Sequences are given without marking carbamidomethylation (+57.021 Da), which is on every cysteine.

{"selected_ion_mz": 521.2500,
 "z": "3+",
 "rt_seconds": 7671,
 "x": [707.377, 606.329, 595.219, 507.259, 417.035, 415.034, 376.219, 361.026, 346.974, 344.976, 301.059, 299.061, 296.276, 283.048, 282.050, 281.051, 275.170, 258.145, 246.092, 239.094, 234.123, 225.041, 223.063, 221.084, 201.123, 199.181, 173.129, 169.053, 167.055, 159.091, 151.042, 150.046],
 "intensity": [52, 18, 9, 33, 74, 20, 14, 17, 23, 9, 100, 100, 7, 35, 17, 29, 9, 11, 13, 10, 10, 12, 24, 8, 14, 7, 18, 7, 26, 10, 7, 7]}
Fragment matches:
275.170,y2 +QK
376.219,y3 +T
507.259,y4 +M
606.329,y5 +V
707.377,y6 +T
246.092,b2 +MN
595.219,b5 +FSD
258.145,y2-NH3
Top hit: MNFSDFLTVMTQK, probability 99%
PTMs: none; Elemental formula: C69H108N16O21S2; Mass error: -2.2 ppm; Share of listed intensity explained: 21%; Bonds covered: 7 of 12; Order taken from the database: M1-N2, F3-D5, F6-L7, Q12-K13

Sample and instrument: Origin (species): Cricetulus griseus. The sample: strain: CHO-K1 (monoclonal antibody producing); material: cells; medium: SFM-II; treatment: 37 °C (no shift). Proteolytic enzyme: trypsin. How were the spectra acquired? On Orbitrap Eclipse, using HCD.